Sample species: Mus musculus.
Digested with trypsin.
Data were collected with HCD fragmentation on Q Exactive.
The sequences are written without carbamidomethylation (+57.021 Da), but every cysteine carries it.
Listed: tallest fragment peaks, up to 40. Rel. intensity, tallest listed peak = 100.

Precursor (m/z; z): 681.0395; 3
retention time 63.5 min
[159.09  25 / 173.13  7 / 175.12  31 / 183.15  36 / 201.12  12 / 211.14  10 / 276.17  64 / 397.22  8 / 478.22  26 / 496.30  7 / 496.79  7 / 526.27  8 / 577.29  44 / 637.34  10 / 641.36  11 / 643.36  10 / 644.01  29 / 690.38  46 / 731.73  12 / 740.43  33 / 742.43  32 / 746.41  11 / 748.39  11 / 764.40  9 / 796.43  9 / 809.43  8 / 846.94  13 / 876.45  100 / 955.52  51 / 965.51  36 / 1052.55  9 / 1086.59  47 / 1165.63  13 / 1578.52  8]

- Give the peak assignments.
  y1 175.12 | y2 276.17 | y4 478.22 | y5 577.29 | y6 690.38 | y7 876.45 | y9 1086.59 | b5 641.36 | b6 740.43 | b8 955.52 | int PI-CO 183.15 | int PI 211.14 | int PIW 397.22 | immonium W 159.09

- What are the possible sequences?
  {"K[GG]IVEGVSQPIWLVSDTR": "99%"}